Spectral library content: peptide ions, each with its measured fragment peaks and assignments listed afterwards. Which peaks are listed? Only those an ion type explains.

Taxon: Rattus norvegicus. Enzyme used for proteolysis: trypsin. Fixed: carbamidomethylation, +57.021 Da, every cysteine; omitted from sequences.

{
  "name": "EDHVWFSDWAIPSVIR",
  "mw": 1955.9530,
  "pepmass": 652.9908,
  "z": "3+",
  "mass_to_charge": [110.071,120.081,157.097,159.091,167.081,175.118,185.092,266.149,271.175,284.159,286.181,364.124,382.134,387.270,397.243,453.207,463.192,474.302,481.202,553.344,554.327,571.355,667.282,684.440,755.474,814.346,998.392,1016.406],
  "rel_int": [12,14,4,66,6,16,10,7,6,9,16,9,25,8,5,7,8,14,22,7,7,100,8,12,11,7,4,9],
  "label": ["imm(H)","imm(F)","internal PS-CO","imm(W)","internal PS-H2O","y1","internal PS","internal PSV-H2O","y2-NH3","internal PSV","y5 2+","b3-H2O","b3","y3","internal IPSV","a4","b4-H2O","y4","b4","y5-H2O","y5-NH3","y5","b5","y6","y7","b6","b8-H2O","b8"]
}
Posterior probability: 0.99

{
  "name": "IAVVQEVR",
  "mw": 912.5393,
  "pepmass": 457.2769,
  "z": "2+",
  "mass_to_charge": [101.071,102.055,112.087,157.133,158.092,175.119,185.128,257.160,274.186,284.196,357.176,403.229,514.263,531.287,630.355,729.422,800.460],
  "rel_int": [58,18,9,83,21,60,100,22,47,13,11,13,10,58,69,57,62],
  "label": ["imm(Q)","imm(E)","imm(R-NH3)","a2","y1-NH3","y1","b2","y2-NH3","y2","b3","internal VQE","y3","y4-NH3","y4","y5","y6","y7"]
}
Posterior probability: 0.99

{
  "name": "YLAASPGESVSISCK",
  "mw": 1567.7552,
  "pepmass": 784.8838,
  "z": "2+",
  "mass_to_charge": [102.055,115.087,129.102,130.086,133.043,136.075,143.081,147.112,155.081,157.097,159.076,173.128,185.092,185.128,201.123,212.102,230.113,248.069,249.159,256.128,256.165,277.154,284.123,307.142,348.191,371.155,394.174,470.223,507.259,532.256,557.256,594.290,693.359,780.390,1045.493,1063.505,1150.536,1292.613],
  "rel_int": [4,4,5,5,13,100,8,7,7,5,6,5,5,8,3,7,8,4,74,4,4,53,15,10,25,11,18,4,7,8,6,23,4,8,4,31,8,6],
  "label": ["imm(E)","internal AA-CO","y1-H2O","y1-NH3","imm(C(cam))","imm(Y)","internal AA","y1","internal PG","internal SP-CO","internal AS","internal SI-CO","internal SP","internal LA","internal SI","internal AAS-H2O","internal AAS","internal SC","a2","internal ASP","internal LAA","b2","internal PGE","y2","b3","internal SPGE","y3","internal PGESV","y4","y10 2+","internal PGESVS","y5","y6","y7","y10-H2O","y10","y11","y13"]
}
Posterior probability: 0.99

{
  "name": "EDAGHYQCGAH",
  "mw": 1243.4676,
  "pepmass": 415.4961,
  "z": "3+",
  "mass_to_charge": [102.055,110.071,129.066,133.043,136.075,156.076,167.092,195.087,227.113,266.123,284.134,301.129,436.675,444.164,492.182,555.195,735.283],
  "rel_int": [10,100,3,3,16,72,9,20,5,10,8,5,7,6,6,6,7],
  "label": ["a1","imm(H)","internal AG","imm(C(cam))","imm(Y)","y1","internal GH-CO","internal GH","y2","y3-H2O","y3","internal HY","y7 2+","y4","b5-H2O","y5-NH3","y6"]
}
Posterior probability: 0.99

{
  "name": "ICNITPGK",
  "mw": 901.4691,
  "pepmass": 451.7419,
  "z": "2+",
  "mass_to_charge": [129.102,130.086,133.043,147.112,186.123,204.134,246.126,274.121,283.175,301.186,388.164,402.233,489.211,629.359,789.392],
  "rel_int": [54,18,19,35,9,36,9,15,5,100,14,18,10,9,17],
  "label": ["y1-H2O","y1-NH3","imm(C(cam))","y1","y2-H2O","y2","a2","b2","y3-H2O","y3","b3","y4","internal CNIT","y6","y7"]
}
Posterior probability: 0.99